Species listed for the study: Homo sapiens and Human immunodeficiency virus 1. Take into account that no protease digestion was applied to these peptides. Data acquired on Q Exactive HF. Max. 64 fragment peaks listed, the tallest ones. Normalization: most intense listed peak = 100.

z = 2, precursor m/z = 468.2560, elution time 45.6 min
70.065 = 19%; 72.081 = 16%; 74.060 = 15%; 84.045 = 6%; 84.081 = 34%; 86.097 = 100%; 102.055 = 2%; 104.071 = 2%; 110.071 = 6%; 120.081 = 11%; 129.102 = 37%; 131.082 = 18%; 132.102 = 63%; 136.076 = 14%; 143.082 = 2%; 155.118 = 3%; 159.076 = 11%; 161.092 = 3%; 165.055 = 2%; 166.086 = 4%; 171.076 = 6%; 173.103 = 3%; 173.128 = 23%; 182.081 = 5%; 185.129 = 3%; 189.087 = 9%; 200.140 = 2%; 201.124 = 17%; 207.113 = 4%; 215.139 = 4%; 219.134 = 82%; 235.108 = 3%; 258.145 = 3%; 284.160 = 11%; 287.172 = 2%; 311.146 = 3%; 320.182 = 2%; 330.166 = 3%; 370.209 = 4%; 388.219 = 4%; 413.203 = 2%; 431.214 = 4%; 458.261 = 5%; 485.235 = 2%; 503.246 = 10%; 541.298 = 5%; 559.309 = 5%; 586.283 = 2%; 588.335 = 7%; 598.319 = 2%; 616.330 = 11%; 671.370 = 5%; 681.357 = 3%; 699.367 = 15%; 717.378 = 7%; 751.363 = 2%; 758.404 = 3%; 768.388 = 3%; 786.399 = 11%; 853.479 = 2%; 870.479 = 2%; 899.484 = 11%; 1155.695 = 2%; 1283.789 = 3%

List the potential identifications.
SAKTDLTSL (very high)

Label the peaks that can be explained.
y1 132.102; y2 219.134; y3 320.182; b2 159.076; b3 287.172; b4 388.219; b5 503.246; b6 616.330; b7 717.378; y2-H2O 201.124; b4-H2O 370.209; b5-H2O 485.235; b6-H2O 598.319; b7-H2O 699.367; b8-H2O 786.399; a2 131.082; a6 588.335; int(TS-CO) 161.092; int(TS-H2O) 171.076; int(TS) 189.087; int(AK) 200.140; int(LT) 215.139; int(TDL) 330.166; int(TDLT) 431.214; int(KTDL) 458.261; immonium T 74.060; immonium K-NH3 84.081; immonium L/I 86.097

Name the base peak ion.
The identity of the m/z 86.097 peak is immonium L/I: the immonium ion of leucine or isoleucine.

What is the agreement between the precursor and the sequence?
Calculation gives m/z 468.2558, hence an error of +0.3 ppm.

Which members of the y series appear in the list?
y1, y2 and y3.

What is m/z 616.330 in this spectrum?
Ion: b6. m/z: 616.330. Corresponds to the first 6 residues (SAKTDL), charge 1+.